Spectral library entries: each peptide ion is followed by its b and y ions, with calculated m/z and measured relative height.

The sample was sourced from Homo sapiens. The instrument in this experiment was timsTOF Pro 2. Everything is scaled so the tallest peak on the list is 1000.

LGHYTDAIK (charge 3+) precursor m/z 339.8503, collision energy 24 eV
[260.197, 492] [y2]
[308.172, 836] [b3]
[331.234, 935] [y3]
[424.219, 1000] [y7++]
[446.261, 705] [y4]
[452.730, 754] [y8++]
[471.235, 443] [b4]
[547.309, 377] [y5]
[572.283, 803] [b5]
[687.310, 541] [b6]
[710.372, 639] [y6]

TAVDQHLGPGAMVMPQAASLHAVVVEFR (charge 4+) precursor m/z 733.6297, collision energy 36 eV
[272.160, 324] [b3]
[322.187, 318] [y2]
[478.769, 537] [y8++]
[515.246, 397] [b5]
[524.265, 371] [b11++]
[578.827, 351] [y10++]
[639.319, 132] [b13++]
[649.367, 159] [y5]
[649.864, 258] [y12++]
[652.305, 232] [b6]
[713.894, 324] [y13++]
[748.435, 298] [y6]
[762.420, 1000] [y14++]
[819.472, 146] [y7]
[822.410, 305] [b8]
[827.940, 79] [y15++]
[852.913, 252] [b17++]
[877.475, 73] [y16++]
[888.432, 238] [b18++]
[942.995, 331] [y17++]
[956.531, 73] [y8]
[976.485, 132] [b10]
[1069.615, 324] [y9]
[1084.061, 377] [y21++]
[1156.647, 73] [y10]
[1178.562, 66] [b12]

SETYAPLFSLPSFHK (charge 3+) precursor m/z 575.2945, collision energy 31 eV
[284.172, 346] [y2]
[318.130, 392] [b3]
[518.272, 161] [y4]
[552.230, 77] [b5]
[586.827, 1000] [y10++]
[615.325, 715] [y5]
[622.345, 177] [y11++]
[649.283, 338] [b6]
[728.409, 531] [y6]
[754.401, 738] [y13++]
[762.367, 308] [b7]
[815.441, 77] [y7]
[909.435, 269] [b8]
[962.509, 323] [y8]
[1075.594, 392] [y9]
[1109.551, 385] [b10]
[1172.646, 177] [y10]
[1243.683, 238] [y11]

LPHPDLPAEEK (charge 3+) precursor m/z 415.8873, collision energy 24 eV
[276.155, 202] [y2]
[280.645, 450] [b5++]
[287.148, 1000] [y5++]
[348.203, 326] [b3]
[405.198, 202] [y3]
[449.729, 171] [y8++]
[476.235, 589] [y4]
[518.259, 450] [y9++]
[560.283, 612] [b5]
[566.785, 504] [y10++]
[573.288, 620] [y5]
[673.367, 550] [b6]
[686.372, 194] [y6]
[801.399, 295] [y7]
[898.452, 78] [y8]

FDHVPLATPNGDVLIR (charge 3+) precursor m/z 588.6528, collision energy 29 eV
[288.203, 460] [y2]
[308.195, 75] [y5++]
[390.706, 305] [b7++]
[400.162, 425] [b3]
[401.287, 224] [y3]
[441.229, 299] [b8++]
[442.253, 1000] [y8++]
[492.777, 351] [y9++]
[499.230, 396] [b4]
[500.355, 328] [y4]
[575.288, 126] [b11++]
[596.283, 218] [b5]
[615.382, 270] [y5]
[672.404, 517] [y6]
[709.367, 276] [b6]
[780.404, 431] [b7]
[786.447, 259] [y7]
[881.452, 213] [b8]
[883.500, 299] [y8]
[984.547, 236] [y9]

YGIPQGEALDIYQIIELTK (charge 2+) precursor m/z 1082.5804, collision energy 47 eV
[361.245, 734] [y3]
[431.229, 734] [b4]
[490.287, 188] [y4]
[559.287, 531] [b5]
[603.371, 453] [y5]
[745.352, 562] [b7]
[816.389, 875] [b8]
[929.473, 1000] [b9]
[1007.577, 188] [y8]
[1044.500, 625] [b10]
[1120.661, 359] [y9]
[1157.584, 719] [b11]
[1605.873, 203] [y14]

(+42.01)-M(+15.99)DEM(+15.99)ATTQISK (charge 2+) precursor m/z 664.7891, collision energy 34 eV
[234.145, 1000] [y2]
[305.080, 379] [b2]
[347.229, 452] [y3]
[434.123, 427] [b3]
[475.287, 210] [y4]
[576.335, 379] [y5]
[581.158, 484] [b4]
[677.383, 266] [y6]
[748.420, 403] [y7]
[895.455, 290] [y8]
[1024.498, 169] [y9]
[1139.525, 89] [y10]

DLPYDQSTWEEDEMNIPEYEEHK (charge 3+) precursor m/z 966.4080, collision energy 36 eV
[229.118, 500] [b2]
[466.211, 750] [y7++]
[604.261, 423] [b5]
[645.295, 981] [y10++]
[705.320, 692] [y5]
[709.816, 1000] [y11++]
[732.320, 712] [b6]
[831.851, 846] [y13++]
[931.416, 827] [y7]
[989.412, 904] [y15++]
[1083.452, 519] [y17++]
[1106.479, 250] [b9]
[1147.481, 750] [y18++]
[1204.995, 846] [y19++]
[1286.526, 673] [y20++]
[1335.053, 192] [y21++]

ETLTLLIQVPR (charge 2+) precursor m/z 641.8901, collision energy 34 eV
[231.098, 241] [b2]
[272.172, 321] [y2]
[344.182, 283] [b3]
[371.240, 390] [y3]
[445.229, 203] [b4]
[499.299, 438] [y4]
[558.313, 283] [b5]
[612.383, 1000] [y5]
[671.397, 262] [b6]
[725.467, 524] [y6]
[784.482, 150] [b7]
[838.551, 481] [y7]
[912.540, 128] [b8]
[939.599, 642] [y8]
[1011.608, 53] [b9]
[1052.683, 150] [y9]

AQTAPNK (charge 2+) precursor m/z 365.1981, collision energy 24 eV
[261.156, 964] [y2]
[301.151, 786] [b3]
[358.208, 1000] [y3]
[429.246, 982] [y4]
[530.293, 911] [y5]
[583.283, 732] [b6]

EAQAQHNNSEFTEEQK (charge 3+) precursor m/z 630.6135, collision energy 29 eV
[275.171, 565] [y2]
[317.656, 353] [y5++]
[329.146, 659] [b3]
[391.190, 929] [y6++]
[400.183, 412] [b4]
[404.214, 624] [y3]
[447.197, 459] [b8++]
[490.713, 424] [b9++]
[499.227, 412] [y8++]
[533.257, 635] [y4]
[555.234, 577] [b10++]
[613.270, 565] [y10++]
[628.768, 506] [b11++]
[634.304, 941] [y5]
[665.300, 118] [b6]
[681.800, 529] [y11++]
[745.829, 565] [y12++]
[781.348, 694] [y13++]
[781.373, 871] [y6]
[845.377, 600] [y14++]
[880.895, 1000] [y15++]
[893.386, 129] [b8]
[910.415, 412] [y7]
[980.418, 247] [b9]
[997.447, 506] [y8]
[1109.461, 577] [b10]

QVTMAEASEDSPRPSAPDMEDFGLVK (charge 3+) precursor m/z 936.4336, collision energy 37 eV
[228.134, 471] [b2]
[329.182, 654] [b3]
[460.222, 365] [b4]
[531.260, 461] [b5]
[563.355, 481] [y5]
[575.776, 615] [y10++]
[731.339, 192] [b7]
[829.914, 385] [y15++]
[873.430, 471] [y16++]
[930.943, 289] [y17++]
[935.418, 1000] [b18++]
[938.465, 423] [y8]
[995.465, 289] [y18++]
[1038.981, 529] [y19++]
[1062.441, 202] [b10]
[1074.499, 442] [y20++]
[1139.021, 394] [y21++]
[1174.539, 615] [y22++]
[1290.583, 231] [y24++]

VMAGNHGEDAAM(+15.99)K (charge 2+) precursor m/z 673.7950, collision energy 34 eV
[294.148, 586] [y2]
[365.185, 759] [y3]
[436.222, 689] [y4]
[551.249, 414] [y5]
[610.277, 1000] [b6]
[874.372, 224] [y8]
[1053.442, 172] [b11]
[1116.474, 396] [y11]